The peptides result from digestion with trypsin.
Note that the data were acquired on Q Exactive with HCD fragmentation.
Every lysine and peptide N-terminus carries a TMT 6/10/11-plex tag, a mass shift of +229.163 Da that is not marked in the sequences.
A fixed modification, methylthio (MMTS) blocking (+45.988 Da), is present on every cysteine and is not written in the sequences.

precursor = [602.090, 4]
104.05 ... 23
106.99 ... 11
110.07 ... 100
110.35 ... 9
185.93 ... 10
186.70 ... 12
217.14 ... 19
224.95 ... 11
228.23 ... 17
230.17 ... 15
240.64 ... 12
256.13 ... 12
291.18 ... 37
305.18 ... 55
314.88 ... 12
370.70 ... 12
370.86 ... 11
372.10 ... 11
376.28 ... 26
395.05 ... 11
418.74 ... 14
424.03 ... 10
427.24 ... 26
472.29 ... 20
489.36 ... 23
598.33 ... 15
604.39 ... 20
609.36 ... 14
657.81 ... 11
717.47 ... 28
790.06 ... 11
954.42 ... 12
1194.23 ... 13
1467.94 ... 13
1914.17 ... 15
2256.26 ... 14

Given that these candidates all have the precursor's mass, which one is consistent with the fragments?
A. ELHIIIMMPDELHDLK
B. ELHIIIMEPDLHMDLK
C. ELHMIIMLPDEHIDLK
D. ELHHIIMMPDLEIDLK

Best fit: C
b and y ions with a match: 7 for A, 6 for B, 10 for C and 7 for D.

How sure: 0.99
Interpreted peaks:
104.05 immonium M
110.07 immonium H
230.17 whole tag
305.18 b3^2+
370.70 b4^2+
376.28 y1
427.24 b5^2+
472.29 b2
489.36 y2
598.33 y8^2+
604.39 y3
609.36 b3
717.47 y4